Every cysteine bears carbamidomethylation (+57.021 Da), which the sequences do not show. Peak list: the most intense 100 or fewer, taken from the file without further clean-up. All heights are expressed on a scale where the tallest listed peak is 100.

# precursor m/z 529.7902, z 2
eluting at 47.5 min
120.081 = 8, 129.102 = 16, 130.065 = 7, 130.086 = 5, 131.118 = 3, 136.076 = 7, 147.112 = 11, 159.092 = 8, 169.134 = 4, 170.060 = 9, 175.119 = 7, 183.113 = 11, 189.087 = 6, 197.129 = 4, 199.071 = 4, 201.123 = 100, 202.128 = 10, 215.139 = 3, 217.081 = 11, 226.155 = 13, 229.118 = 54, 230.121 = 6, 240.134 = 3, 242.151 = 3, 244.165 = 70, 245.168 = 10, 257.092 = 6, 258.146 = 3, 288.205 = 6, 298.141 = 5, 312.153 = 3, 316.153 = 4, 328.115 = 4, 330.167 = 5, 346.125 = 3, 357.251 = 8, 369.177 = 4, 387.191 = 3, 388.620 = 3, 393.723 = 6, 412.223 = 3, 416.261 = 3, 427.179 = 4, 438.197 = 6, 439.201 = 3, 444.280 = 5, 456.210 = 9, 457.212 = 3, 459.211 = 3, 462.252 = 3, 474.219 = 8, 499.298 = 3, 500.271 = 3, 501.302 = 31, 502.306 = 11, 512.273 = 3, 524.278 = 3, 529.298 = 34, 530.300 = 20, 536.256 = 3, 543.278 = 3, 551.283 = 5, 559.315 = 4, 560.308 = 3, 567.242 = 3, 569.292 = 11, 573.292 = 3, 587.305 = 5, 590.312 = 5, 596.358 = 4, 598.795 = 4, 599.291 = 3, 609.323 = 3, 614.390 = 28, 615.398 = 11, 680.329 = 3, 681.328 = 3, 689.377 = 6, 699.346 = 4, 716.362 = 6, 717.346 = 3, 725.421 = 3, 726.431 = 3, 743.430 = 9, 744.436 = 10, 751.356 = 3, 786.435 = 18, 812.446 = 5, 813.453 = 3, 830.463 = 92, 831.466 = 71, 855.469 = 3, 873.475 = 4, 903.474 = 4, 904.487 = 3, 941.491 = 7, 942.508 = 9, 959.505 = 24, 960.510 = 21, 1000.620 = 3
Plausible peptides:
1. VESELGSLPK: 0.99
Mods: none; Chemical formula: C46H79N11O17; Monoisotopic mass: 1057.5655 Da; Precursor error: +0.3 ppm; Bonds covered: 9 of 9; From protein: Peroxisomal membrane protein 2 (Pxmp2, P42925); Residues: 10-19; Species: Mus musculus
Labelled peaks: 147.112 [y1]; 244.165 [y2]; 357.251 [y3]; 444.280 [y4]; 501.302 [y5]; 614.390 [y6]; 743.430 [y7]; 830.463 [y8]; 959.505 [y9]; 229.118 [b2]; 316.153 [b3]; 129.102 [y1-H2O]; 130.086 [y1-NH3]; 226.155 [y2-H2O]; 242.151 [y5-H2O²⁺]; 725.421 [y7-H2O]; 812.446 [y8-H2O]; 941.491 [y9-H2O]; 298.141 [b3-H2O]; 427.179 [b4-H2O]; 201.123 [a2]; 189.087 [ES-CO internal]; 199.071 [ES-H2O internal]; 217.081 [ES internal]; 240.134 [LGS-H2O internal]; 258.146 [LGS internal]; 312.153 [SEL-H2O internal]; 328.115 [ESE-H2O internal]; 330.167 [SEL internal]; 346.125 [ESE internal]; 459.211 [ESEL internal]; 202.128 [a2+i]; 230.121 [b2+i]; 245.168 [y2+i]; 502.306 [y5+i]; 615.398 [y6+i]; 813.453 [y8-H2O+i]; 831.466 [y8+i]; 960.510 [y9+i]

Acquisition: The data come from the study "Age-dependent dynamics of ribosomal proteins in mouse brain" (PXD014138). Biological source: Mus musculus. The sample: strain: CD-1 IGS. Digested with trypsin. Measurements were performed with Orbitrap Fusion as the instrument.